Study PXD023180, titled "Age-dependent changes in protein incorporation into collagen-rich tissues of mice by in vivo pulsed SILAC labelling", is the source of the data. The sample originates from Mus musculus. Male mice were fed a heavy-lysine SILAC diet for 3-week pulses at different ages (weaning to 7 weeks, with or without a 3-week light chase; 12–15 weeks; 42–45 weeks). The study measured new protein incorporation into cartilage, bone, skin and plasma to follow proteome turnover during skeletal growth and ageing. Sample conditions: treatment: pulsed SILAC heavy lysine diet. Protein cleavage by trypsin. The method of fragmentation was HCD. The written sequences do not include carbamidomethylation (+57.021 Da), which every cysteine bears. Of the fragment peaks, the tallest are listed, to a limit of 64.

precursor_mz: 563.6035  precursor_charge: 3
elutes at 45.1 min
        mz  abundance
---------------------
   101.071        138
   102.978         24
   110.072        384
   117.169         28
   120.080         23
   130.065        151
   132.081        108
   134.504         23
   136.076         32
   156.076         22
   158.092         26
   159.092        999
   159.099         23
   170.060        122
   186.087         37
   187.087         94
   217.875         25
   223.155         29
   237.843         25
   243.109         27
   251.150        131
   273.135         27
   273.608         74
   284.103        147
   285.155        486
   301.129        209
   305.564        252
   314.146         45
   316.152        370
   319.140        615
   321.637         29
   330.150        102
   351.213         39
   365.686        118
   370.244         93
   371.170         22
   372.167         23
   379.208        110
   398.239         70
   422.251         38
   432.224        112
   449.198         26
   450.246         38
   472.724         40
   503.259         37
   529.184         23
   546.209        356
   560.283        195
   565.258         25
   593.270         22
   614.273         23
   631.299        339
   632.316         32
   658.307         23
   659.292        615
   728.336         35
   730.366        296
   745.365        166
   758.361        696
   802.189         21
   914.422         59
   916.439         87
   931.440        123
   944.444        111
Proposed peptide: CDRNLVWNAGALHY, 0.99
PTMs: only the fixed ones
Chemical formula: C74H109N23O21S
Theoretical neutral mass: 1687.7889 Da
Mass error: -0.1 ppm
Backbone bonds with an ion: 8 of 13
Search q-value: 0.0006
Neutral mass: 1687.789 Da
Termini: one end was not made by the enzyme
Stretches of unproven order: C1-N4, N8-A9, H13-Y14
Identified fragments: 110.072 = imm H, 136.076 = imm Y, 158.092 = int NA-CO, 159.092 = imm W, 186.087 = int NA, 223.155 = int LH-CO, 243.109 = int NAG, 251.150 = int LH, 273.608 = b4(2+), 301.129 = y2-H2O, 314.146 = int NAGA, 319.140 = y2, 321.637 = b5-NH3(2+), 330.150 = b5(2+), 371.170 = b6-NH3(2+), 372.167 = int WNA, 379.208 = int GALH, 432.224 = y3, 472.724 = b7(2+), 503.259 = y4, 529.184 = b4-NH3, 546.209 = b4, 560.283 = y5, 565.258 = b9(2+), 631.299 = a5, 659.292 = b5, 728.336 = y7-NH3, 730.366 = a6, 745.365 = y7, 758.361 = b6, 914.422 = y8-NH3, 916.439 = a7, 931.440 = y8, 944.444 = b7